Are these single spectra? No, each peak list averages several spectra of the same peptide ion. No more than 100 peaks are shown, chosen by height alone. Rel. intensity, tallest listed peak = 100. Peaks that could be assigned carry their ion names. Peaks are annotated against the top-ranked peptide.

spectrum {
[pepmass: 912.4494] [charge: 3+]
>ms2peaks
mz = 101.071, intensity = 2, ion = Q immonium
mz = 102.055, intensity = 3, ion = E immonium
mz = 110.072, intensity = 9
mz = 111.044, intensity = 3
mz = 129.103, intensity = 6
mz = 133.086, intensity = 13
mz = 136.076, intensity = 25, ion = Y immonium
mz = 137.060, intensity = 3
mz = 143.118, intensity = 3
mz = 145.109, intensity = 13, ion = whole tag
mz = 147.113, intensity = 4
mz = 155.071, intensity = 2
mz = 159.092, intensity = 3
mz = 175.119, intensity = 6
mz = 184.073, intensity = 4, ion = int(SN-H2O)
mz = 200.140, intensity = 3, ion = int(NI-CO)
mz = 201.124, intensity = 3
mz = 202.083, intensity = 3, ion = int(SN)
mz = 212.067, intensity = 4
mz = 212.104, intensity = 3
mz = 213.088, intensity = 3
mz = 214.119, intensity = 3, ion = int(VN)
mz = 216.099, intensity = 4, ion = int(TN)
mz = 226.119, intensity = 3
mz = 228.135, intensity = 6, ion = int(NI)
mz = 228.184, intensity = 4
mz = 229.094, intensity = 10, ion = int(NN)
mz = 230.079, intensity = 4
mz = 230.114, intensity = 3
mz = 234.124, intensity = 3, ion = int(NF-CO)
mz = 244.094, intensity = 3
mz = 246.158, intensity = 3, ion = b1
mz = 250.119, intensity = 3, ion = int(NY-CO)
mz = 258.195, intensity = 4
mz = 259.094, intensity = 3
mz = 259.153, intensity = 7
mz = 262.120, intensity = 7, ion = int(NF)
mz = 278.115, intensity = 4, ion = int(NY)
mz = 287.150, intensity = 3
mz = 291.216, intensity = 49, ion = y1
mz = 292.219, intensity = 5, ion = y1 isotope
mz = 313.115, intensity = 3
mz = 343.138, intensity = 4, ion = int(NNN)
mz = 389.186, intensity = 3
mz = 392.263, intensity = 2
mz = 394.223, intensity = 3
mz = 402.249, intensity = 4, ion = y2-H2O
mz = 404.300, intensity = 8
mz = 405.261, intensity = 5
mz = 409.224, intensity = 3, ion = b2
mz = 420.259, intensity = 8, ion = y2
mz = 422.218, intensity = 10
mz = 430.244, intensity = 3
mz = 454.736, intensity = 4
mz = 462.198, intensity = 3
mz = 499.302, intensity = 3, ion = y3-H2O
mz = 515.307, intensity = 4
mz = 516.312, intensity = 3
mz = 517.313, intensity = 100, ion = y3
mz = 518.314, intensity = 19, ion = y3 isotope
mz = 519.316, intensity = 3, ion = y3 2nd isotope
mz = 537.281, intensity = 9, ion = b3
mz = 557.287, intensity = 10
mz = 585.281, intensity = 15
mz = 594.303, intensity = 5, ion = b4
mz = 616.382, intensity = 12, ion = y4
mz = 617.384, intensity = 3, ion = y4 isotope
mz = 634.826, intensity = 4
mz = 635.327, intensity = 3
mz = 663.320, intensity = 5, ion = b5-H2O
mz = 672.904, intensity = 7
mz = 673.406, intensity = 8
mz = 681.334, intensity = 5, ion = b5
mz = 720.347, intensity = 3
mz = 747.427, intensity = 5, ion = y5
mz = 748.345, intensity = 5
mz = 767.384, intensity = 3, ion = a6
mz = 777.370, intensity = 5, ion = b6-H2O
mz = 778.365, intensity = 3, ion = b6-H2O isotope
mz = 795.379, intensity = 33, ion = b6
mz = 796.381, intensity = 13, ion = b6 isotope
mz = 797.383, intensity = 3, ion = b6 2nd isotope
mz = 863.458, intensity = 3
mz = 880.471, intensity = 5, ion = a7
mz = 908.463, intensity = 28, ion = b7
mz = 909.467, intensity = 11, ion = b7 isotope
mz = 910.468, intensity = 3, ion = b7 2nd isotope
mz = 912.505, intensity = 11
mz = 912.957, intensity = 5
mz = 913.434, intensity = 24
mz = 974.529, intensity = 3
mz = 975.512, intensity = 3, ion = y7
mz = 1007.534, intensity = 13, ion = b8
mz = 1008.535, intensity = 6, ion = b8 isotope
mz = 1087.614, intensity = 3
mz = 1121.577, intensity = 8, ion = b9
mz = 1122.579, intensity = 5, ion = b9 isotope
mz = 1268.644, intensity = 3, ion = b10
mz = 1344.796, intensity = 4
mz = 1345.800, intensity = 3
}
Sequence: (+144.10)-TYQGSNIVNFNYTNNNMVPEK(+144.10)
Confidence: almost certain
Modified residues: an iTRAQ 4-plex tag on the N-terminus and an iTRAQ 4-plex tag on K21
Calculated monoisotopic mass: 2734.3264 Da
Matched intensity: 65%
Cleavages seen: 16 of 20

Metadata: The sample derives from Plasmodium falciparum. Fragmentation: HCD.